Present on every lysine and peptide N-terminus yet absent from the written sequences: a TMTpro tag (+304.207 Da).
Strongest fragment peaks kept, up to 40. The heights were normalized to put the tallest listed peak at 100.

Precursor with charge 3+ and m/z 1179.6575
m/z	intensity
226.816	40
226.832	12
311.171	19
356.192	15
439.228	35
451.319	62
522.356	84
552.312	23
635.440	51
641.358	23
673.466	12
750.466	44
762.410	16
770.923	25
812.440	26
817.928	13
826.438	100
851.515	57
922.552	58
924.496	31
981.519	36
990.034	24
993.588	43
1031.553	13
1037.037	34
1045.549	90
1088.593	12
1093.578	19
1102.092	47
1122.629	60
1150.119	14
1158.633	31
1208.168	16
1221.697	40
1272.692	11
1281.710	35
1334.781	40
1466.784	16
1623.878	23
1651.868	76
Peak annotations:
- 311.171: int PVN
- 356.192: int NQI
- 439.228: int QPVN
- 451.319: y1
- 522.356: y2
- 552.312: int PVNQI
- 635.440: y3
- 641.358: b8++
- 673.466: b3
- 750.466: y4
- 762.410: b11++
- 817.928: b12-NH3++
- 826.438: b12++
- 851.515: y5
- 922.552: y6
- 924.496: b14++
- 981.519: b15++
- 993.588: y7
- 1037.037: b16-NH3++
- 1045.549: b16++
- 1093.578: b17-NH3++
- 1102.092: b17++
- 1122.629: y8
- 1150.119: b18-NH3++
- 1158.633: b18++
- 1208.168: b19++
- 1221.697: y9
- 1272.692: b20++
- 1281.710: b8
- 1334.781: y10
- 1466.784: b10
- 1623.878: a12
- 1651.868: b12
Candidate sequences: {"RLVTYQTDANGQPVNQILVEAATDIAK": "99%"}
Modified residues: only the fixed ones; Chemical formula: C143[13C]14H260N38[15N]4O49; Error: +0.3 ppm; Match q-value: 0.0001; Neutral mass: 3535.951 Da; Stretches of unproven order: R1-V3, T4-D8, A9-N10, P13-V14

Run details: Digested with trypsin. Instrument: Orbitrap Fusion Lumos.